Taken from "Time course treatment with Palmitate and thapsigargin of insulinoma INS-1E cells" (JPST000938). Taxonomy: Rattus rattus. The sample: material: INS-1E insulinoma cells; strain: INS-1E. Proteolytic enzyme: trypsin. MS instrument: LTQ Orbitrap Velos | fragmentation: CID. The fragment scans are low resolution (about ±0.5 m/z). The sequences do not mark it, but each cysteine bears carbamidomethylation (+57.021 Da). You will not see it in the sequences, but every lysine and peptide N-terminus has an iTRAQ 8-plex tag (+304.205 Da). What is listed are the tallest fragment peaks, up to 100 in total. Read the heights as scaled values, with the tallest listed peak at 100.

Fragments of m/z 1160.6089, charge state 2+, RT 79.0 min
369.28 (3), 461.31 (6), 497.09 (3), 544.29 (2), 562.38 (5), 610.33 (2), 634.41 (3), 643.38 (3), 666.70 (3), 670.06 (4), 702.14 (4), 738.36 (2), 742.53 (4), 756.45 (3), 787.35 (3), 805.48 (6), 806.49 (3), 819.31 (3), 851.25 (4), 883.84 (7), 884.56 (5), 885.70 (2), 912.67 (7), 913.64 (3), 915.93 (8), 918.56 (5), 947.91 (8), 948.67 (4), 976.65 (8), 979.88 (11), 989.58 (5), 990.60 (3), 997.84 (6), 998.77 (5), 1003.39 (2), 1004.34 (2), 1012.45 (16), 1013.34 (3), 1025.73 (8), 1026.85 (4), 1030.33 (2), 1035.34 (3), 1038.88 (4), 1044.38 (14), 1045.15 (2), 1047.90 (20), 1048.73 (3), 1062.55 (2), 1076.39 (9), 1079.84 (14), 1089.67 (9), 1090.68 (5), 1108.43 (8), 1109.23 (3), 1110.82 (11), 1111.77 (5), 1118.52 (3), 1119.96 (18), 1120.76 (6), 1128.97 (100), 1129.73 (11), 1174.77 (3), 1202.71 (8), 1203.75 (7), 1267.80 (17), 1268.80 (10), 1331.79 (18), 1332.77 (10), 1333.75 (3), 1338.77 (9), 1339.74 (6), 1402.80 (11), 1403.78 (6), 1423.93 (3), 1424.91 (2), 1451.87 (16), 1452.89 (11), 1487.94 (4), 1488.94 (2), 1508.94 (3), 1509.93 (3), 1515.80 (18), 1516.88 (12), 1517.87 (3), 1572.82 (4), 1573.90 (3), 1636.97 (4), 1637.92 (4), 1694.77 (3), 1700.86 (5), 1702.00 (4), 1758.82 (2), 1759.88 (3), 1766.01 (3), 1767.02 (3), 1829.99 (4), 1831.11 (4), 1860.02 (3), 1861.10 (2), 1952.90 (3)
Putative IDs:
#1 RTPM(ox)GLLLEALGQEQEAGS (confidence 0.99)
PTMs: oxidation on M4; Chemical formula: C91[13C]7H166N27[15N]O34S; Calculated monoisotopic mass: 2319.2047 Da; Precursor error: -0.6 ppm; Explained intensity: 34%; Bond coverage: 15 of 18; Neutral mass: 2319.203 Da
Annotation: 461.31 [b1], 544.29 [b2-H2O], 562.38 [b2], 787.35 [y8-H2O], 805.48 [y8], 806.49 [b4], 918.56 [y9], 976.65 [b6], 979.88 [b15^2], 989.58 [y10], 990.60 [y10 M+1], 1044.38 [b16^2], 1079.84 [b17^2], 1089.67 [b7], 1090.68 [b7 M+1], 1118.52 [y11], 1174.77 [a8], 1202.71 [b8], 1203.75 [b8 M+1], 1331.79 [b9], 1332.77 [b9 M+1], 1402.80 [b10], 1403.78 [b10 M+1], 1487.94 [a11], 1515.80 [b11], 1516.88 [b11 M+1], 1572.82 [b12], 1573.90 [b12 M+1], 1700.86 [b13], 1702.00 [b13 M+1], 1758.82 [y17], 1759.88 [y17 M+1], 1829.99 [b14], 1831.11 [b14 M+1], 1860.02 [y18], 1861.10 [y18 M+1]